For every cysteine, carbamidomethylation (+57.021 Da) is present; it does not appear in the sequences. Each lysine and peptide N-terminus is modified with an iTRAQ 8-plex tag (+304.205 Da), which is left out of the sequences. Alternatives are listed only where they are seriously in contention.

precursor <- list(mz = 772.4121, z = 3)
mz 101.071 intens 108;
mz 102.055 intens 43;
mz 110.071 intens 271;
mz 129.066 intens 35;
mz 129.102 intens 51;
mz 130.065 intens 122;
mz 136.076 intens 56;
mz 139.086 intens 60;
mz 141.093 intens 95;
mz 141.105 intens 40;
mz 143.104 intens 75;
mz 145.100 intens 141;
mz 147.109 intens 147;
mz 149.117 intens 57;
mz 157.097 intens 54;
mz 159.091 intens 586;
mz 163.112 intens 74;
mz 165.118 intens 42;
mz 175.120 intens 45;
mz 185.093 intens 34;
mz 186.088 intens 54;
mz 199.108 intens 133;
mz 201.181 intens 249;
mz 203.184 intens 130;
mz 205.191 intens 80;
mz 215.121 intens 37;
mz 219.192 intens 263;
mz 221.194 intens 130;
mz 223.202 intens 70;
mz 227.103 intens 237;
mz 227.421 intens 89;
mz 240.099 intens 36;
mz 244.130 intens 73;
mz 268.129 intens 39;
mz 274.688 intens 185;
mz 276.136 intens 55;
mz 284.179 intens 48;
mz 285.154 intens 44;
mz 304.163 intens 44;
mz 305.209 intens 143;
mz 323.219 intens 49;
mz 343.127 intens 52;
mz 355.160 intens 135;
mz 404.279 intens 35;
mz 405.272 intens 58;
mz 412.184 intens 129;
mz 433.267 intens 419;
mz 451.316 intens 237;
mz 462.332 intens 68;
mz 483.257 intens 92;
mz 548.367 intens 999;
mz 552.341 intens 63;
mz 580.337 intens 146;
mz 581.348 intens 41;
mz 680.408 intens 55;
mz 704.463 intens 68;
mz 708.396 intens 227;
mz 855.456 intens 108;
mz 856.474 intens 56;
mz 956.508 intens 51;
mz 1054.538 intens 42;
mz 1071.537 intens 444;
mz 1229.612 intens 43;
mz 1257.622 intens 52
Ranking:
1. QFQFTDWPEQGVPK 0.99
Elemental formula: C94[13C]14H159N25[15N]2O29
Theoretical neutral mass: 2314.2207 Da
Mass error: -2.7 ppm
Explained intensity: 60%
Bond coverage: 10 of 13
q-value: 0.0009
Neutral mass: 2314.214 Da
Residues whose order the peaks leave open: P8-Q10, G11-V12
Marked peaks: 101.071 is immonium Q, 102.055 is immonium E, 129.102 is int GV-CO, 157.097 is int GV, 159.091 is immonium W, 186.088 is int QG, 199.108 is int PE-CO, 227.103 is int PE, 274.688 is y2^2, 285.154 is int QGV, 305.209 is tag ion, 355.160 is int PEQ, 405.272 is a1, 433.267 is b1, 451.316 is y1, 548.367 is y2, 552.341 is a2, 580.337 is b2, 680.408 is a3, 704.463 is y4, 708.396 is b3, 855.456 is b4, 956.508 is b5, 1071.537 is b6, 1229.612 is a7, 1257.622 is b7

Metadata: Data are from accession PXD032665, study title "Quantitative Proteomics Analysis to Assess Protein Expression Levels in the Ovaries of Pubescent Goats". organism=Capra hircus. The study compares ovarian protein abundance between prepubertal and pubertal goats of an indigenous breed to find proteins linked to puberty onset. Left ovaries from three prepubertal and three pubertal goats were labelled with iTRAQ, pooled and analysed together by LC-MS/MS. Sample conditions: strain: Anhui white goat; material: ovary; itraq mix: prepubertal and pubertal ovaries. Protease used: trypsin. Spectra were acquired on Q Exactive HF.